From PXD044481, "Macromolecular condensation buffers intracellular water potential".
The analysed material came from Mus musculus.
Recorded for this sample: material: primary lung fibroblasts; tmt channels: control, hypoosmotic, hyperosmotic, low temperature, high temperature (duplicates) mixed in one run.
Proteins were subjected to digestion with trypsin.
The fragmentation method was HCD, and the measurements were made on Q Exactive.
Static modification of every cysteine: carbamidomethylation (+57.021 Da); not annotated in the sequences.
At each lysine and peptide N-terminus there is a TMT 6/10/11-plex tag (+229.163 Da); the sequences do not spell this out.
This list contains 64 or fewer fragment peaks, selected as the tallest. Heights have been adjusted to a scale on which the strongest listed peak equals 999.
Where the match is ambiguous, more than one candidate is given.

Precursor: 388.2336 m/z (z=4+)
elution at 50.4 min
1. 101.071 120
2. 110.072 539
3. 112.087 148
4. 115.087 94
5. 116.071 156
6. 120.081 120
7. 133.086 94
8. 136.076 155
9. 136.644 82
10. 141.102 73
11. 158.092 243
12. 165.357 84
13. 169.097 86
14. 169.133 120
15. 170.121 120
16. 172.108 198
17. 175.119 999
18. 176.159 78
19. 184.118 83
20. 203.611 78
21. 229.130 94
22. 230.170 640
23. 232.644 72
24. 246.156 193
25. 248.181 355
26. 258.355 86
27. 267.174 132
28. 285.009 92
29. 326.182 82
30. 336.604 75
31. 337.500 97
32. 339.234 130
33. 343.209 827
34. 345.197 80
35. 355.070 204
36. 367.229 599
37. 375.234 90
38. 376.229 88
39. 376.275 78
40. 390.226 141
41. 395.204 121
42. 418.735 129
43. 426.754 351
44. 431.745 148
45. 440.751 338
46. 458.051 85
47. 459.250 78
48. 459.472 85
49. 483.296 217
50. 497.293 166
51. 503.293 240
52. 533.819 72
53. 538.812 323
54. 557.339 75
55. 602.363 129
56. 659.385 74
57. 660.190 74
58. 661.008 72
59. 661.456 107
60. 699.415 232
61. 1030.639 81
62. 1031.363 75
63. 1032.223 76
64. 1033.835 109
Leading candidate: RHQQTITIPAR
Certainty: 98%
Modified residues: only the fixed ones | Chemical formula: C64[13C]4H117N22[15N]O18 | Monoisotopic mass: 1548.9051 Da | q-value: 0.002 | Protein match: Complement C3 (C3, Q2UVX4) | Location: 880-890 | Species: Bos taurus | Stretches of unproven order: R1-Q4, T7-I8
Ions assigned:
1. 101.071 120 (imm Q)
2. 110.072 539 (imm H)
3. 112.087 148 (imm R-NH3)
4. 115.087 94 (?)
5. 116.071 156 (?)
6. 120.081 120 (?)
7. 133.086 94 (?)
8. 136.076 155 (?)
9. 136.644 82 (?)
10. 141.102 73 (?)
11. 158.092 243 (y1-NH3)
12. 165.357 84 (?)
13. 169.097 86 (?)
14. 169.133 120 (?)
15. 170.121 120 (?)
16. 172.108 198 (y3(2+))
17. 175.119 999 (y1)
18. 176.159 78 (?)
19. 184.118 83 (?)
20. 203.611 78 (?)
21. 229.130 94 (y2-NH3)
22. 230.170 640 (whole tag)
23. 232.644 72 (?)
24. 246.156 193 (y2)
25. 248.181 355 (?)
26. 258.355 86 (?)
27. 267.174 132 (?)
28. 285.009 92 (?)
29. 326.182 82 (y3-NH3)
30. 336.604 75 (?)
31. 337.500 97 (?)
32. 339.234 130 (?)
33. 343.209 827 (y3)
34. 345.197 80 (?)
35. 355.070 204 (?)
36. 367.229 599 (?)
37. 375.234 90 (?)
38. 376.229 88 (?)
39. 376.275 78 (?)
40. 390.226 141 (b4(2+))
41. 395.204 121 (?)
42. 418.735 129 (?)
43. 426.754 351 (?)
44. 431.745 148 (b5-H2O(2+))
45. 440.751 338 (b5(2+))
46. 458.051 85 (?)
47. 459.250 78 (?)
48. 459.472 85 (?)
49. 483.296 217 (?)
50. 497.293 166 (b6(2+))
51. 503.293 240 (?)
52. 533.819 72 (?)
53. 538.812 323 (b7-H2O(2+))
54. 557.339 75 (y5)
55. 602.363 129 (?)
56. 659.385 74 (?)
57. 660.190 74 (?)
58. 661.008 72 (?)
59. 661.456 107 (?)
60. 699.415 232 (?)
61. 1030.639 81 (?)
62. 1031.363 75 (?)
63. 1032.223 76 (?)
64. 1033.835 109 (?)